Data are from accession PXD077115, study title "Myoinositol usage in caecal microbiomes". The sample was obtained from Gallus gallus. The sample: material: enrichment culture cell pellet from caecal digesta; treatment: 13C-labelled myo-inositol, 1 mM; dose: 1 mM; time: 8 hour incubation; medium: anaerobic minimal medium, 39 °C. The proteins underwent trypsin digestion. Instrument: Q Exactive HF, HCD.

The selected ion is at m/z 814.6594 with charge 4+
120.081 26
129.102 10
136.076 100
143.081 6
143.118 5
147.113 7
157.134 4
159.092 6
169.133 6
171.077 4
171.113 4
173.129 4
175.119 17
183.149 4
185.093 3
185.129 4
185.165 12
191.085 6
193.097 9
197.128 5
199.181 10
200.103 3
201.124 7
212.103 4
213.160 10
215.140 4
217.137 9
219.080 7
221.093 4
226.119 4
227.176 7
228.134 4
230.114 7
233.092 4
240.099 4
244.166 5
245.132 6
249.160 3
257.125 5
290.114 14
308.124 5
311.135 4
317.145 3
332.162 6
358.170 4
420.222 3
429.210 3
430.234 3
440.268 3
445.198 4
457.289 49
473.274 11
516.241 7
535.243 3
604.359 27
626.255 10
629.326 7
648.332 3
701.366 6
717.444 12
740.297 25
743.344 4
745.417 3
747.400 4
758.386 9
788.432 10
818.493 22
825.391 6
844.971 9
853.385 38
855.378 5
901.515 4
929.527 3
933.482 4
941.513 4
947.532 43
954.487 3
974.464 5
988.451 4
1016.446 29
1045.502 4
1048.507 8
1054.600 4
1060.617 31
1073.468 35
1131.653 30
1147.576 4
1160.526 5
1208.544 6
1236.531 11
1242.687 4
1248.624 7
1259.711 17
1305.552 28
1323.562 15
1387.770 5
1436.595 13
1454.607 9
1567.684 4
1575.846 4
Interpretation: (pyro)-QYDVHNLYGYSMILSTQQAIETLFPGKR (confidence 99%)
Modifications: cyclisation to pyroglutamate on the N-terminus
Calculated mass: 3254.6070 Da
Mass error: +0.4 ppm
Matched intensity: 78%
Bonds covered: 20 of 27
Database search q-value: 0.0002
Protein match: Maltase-glucoamylase (MGAM, A0A8V0XE23)
Position in protein: 536-563
Protein's organism: Gallus gallus
Neutral mass: 3254.608 Da
Residues the ladder does not order: Q1-H5, S15-T16, P25-K27
Annotation: 120.081: imm(F), 136.076: imm(Y), 157.134: internal-AI-CO, 173.129: internal-LS-CO, 175.119: y1, 185.129: internal-AI, 191.085: internal-SM-CO, 193.097: internal-YG-CO, 197.128: internal-TL-H2O, 199.181: internal-IL-CO, 200.103: internal-QA, 201.124: internal-LS, 212.103: internal-TQ-H2O, 215.140: internal-TL, 217.137: internal-MI-CO, 219.080: internal-SM, 221.093: internal-YG, 227.176: internal-IL, 228.134: internal-NL, 230.114: internal-TQ, 245.132: internal-MI, 257.125: internal-QQ, 290.114: internal-GYS-H2O, 308.124: internal-GYS, 317.145: internal-STQ, 332.162: internal-SMI, 358.170: internal-TQQ, 429.210: internal-TQQA, 440.268: y4-NH3, 457.289: y4, 604.359: y5, 626.255: b5, 717.444: y6, 740.297: b6, 747.400: y20+++, 788.432: y14++, 818.493: y7, 825.391: a7, 844.971: y15++, 853.385: b7, 901.515: y16++, 929.527: y8-H2O, 947.532: y8, 988.451: a8, 1016.446: b8, 1060.617: y9, 1073.468: b9, 1131.653: y10, 1208.544: a10, 1236.531: b10, 1242.687: y11-NH3, 1259.711: y11, 1305.552: b11-H2O, 1323.562: b11, 1387.770: y12, 1436.595: b12-H2O, 1454.607: b12, 1567.684: b13, 1575.846: y14